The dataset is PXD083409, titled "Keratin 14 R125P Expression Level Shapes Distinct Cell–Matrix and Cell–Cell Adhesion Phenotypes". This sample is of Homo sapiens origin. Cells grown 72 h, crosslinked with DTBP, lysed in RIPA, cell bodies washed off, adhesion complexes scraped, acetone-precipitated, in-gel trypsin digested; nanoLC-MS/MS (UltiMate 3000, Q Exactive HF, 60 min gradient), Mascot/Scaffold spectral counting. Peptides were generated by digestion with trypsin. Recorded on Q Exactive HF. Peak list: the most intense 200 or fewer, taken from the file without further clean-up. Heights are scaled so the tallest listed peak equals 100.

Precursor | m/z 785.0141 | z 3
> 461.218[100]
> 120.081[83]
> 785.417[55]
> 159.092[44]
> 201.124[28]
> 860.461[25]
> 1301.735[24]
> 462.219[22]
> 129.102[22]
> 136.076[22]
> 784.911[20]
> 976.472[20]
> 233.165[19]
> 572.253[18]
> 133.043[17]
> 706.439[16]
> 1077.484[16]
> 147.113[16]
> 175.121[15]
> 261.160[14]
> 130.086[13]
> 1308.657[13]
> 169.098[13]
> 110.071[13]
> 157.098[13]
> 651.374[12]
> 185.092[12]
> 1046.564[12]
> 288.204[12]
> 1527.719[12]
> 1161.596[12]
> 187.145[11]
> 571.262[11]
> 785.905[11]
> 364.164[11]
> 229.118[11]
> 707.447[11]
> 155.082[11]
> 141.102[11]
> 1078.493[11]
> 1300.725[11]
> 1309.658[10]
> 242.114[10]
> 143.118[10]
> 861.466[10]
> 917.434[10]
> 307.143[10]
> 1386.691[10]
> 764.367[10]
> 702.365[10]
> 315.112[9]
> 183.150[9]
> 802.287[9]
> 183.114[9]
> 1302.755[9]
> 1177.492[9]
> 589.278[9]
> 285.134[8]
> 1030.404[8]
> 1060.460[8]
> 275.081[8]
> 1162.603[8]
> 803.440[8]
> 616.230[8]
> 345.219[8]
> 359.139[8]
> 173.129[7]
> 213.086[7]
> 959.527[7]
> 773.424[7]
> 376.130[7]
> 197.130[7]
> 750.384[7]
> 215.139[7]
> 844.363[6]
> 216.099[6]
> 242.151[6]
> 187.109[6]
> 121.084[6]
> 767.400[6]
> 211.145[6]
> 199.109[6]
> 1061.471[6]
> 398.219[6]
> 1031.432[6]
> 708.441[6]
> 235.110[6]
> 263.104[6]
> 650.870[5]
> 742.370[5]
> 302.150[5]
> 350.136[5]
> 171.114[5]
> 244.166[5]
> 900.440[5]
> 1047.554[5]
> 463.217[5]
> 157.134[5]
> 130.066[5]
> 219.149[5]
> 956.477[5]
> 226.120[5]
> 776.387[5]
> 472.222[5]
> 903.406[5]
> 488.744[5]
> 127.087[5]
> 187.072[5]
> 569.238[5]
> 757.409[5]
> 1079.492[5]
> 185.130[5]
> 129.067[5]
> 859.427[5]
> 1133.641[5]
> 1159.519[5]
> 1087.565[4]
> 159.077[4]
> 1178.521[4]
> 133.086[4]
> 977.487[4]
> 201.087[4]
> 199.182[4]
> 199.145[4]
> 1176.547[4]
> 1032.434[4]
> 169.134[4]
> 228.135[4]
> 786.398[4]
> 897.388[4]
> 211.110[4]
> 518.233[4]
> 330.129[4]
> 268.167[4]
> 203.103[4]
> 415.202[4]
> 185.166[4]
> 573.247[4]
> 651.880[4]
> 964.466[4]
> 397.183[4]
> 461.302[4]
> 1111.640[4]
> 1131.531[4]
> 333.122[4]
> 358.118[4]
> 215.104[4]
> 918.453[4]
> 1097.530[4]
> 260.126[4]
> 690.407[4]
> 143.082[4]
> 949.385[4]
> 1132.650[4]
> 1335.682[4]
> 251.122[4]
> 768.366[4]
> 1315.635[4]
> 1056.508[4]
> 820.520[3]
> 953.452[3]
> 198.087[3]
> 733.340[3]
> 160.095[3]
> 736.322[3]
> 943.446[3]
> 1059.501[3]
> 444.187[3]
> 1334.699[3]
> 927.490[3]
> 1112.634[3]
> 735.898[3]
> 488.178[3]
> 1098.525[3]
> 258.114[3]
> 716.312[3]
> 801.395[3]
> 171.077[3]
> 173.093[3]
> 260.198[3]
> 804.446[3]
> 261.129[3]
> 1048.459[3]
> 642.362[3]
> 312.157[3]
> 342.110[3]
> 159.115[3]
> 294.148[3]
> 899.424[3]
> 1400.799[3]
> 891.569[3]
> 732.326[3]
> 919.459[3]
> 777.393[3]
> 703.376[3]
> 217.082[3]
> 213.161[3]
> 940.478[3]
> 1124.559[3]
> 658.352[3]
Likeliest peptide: EVWGDEQADFVC[Carbamidomethyl]NTLQPGC[Carbamidomethyl]K
Reliability: near certain, 99%
Modifications: carbamidomethylation on C12 and carbamidomethylation on C19 | Elemental formula: C100H149N27O35S2 | Precursor mass error: +2.3 ppm | Explained intensity: 35% | Backbone bonds with an ion: 14 of 19 | Protein: Gap junction beta-2 protein (GJB2, P29033) | Position in protein: 42-61 | Organism: Homo sapiens | Precursor neutral mass: 2352.020 Da | Residues the ladder does not order: E1-V2, D5-Q7, A8-D9, N13-T14
Marked peaks: immonium F (120.08), immonium F+i (121.08), y1-18 (129.10), y1-17 (130.09), immonium C(cam) (133.04), y1 (147.11), immonium W (159.09), immonium W+i (160.10), a2 (201.12), b2-18 (211.11), b2 (229.12), y2 (307.14), PGC[Carbamidomethyl] internal (315.11), C[Carbamidomethyl]NT-18 internal (358.12), WGD internal (359.14), y3 (364.16), C[Carbamidomethyl]NT internal (376.13), b3-18 (397.18), b3 (415.20), y4-17 (444.19), y4 (461.22), y4+i (462.22), b4 (472.22), WGDE internal (488.18), b5-18 (569.24), y5-17 (572.25), y5 (589.28), y6 (702.37), b7 (844.36), b8-18 (897.39), y8-17 (900.44), y8 (917.43), b9 (1030.40), y9-17 (1060.46), y9-17+i (1061.47), y9 (1077.48), y9+i (1078.49), y9+2i (1079.49), y10-17 (1159.52), y10 (1176.55), b10 (1177.49)